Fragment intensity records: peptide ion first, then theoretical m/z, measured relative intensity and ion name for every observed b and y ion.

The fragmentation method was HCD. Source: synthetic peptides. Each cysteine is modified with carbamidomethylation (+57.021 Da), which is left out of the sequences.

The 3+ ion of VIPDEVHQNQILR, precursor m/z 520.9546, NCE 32
```
175.1190;9 y1
213.1598;15 b2
288.2030;4 y2
386.2272;1 y6++
401.2871;4 y3
454.7567;18 y7++
504.2909;7 y8++
529.3456;4 y4
568.8122;11 y9++
626.3256;29 y10++
643.3886;14 y5
674.8521;100 y11++
731.3940;1 y12++
771.4471;22 y6
908.5061;27 y7
1007.5745;5 y8
1136.6171;2 y9
1251.6440;2 y10
```

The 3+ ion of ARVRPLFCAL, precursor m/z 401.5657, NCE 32
```
132.1019;59 y1
203.1390;9 y2
228.1455;4 b2
242.1611;3 b4++
347.2296;43 b6++
420.7638;75 b7++
500.7791;100 b8++
536.2977;12 b9++
840.5203;7 b7
1000.5509;5 b8
```

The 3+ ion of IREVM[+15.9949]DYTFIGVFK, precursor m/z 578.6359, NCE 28
```
147.1128;12 y1
197.1284;2 y3++
249.6554;2 b4++
270.1924;4 b2
282.1812;2 y5++
294.1812;27 y2
323.1731;15 b5++
355.7154;6 y6++
380.6866;37 b6++
393.2496;5 y3
399.2350;3 b3
406.2393;5 y7++
450.2711;52 y4
462.2182;4 b7++
487.7709;1 y8++
498.3035;25 b4
512.7421;27 b8++
545.2844;3 y9++
563.3552;47 y5
586.2762;2 b9++
618.8021;1 y10++
645.3389;23 b5
710.4236;74 y6
720.8632;1 b12++
760.3658;87 b6
810.9081;3 y13++
811.4713;100 y7
923.4291;19 b7
974.5346;7 y8
1024.4768;14 b8
1089.5615;11 y9
1171.5452;7 b9
```

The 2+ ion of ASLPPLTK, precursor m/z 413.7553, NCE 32
```
147.1128;2 y1
159.0764;9 b2
229.6523;1 y4++
248.1605;7 y2
272.1605;1 b3
278.1787;21 y5++
334.7207;1 y6++
361.2445;3 y3
458.2973;28 y4
555.3501;100 y5
668.4341;9 y6
755.4662;3 y7
```

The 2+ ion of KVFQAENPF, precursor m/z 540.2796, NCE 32
```
166.0863;3 y1
228.1707;3 b2
252.1525;1 b4++
263.1390;100 y2
287.6710;1 b5++
352.1923;1 b6++
375.2391;3 b3
377.1819;4 y3
409.2138;1 b7++
457.7402;1 b8++
503.2976;4 b4
574.3348;6 b5
577.2617;1 y5
703.3774;13 b6
817.4203;31 b7
```

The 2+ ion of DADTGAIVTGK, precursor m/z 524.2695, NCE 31
```
147.1128;21 y1
187.0713;87 b2
204.1343;26 y2
302.0983;41 b3
305.1819;59 y3
403.1460;22 b4
404.2504;40 y4
517.3344;34 y5
531.2045;9 b6
588.3715;20 y6
645.3930;100 y7
746.4407;75 y8
861.4677;94 y9
```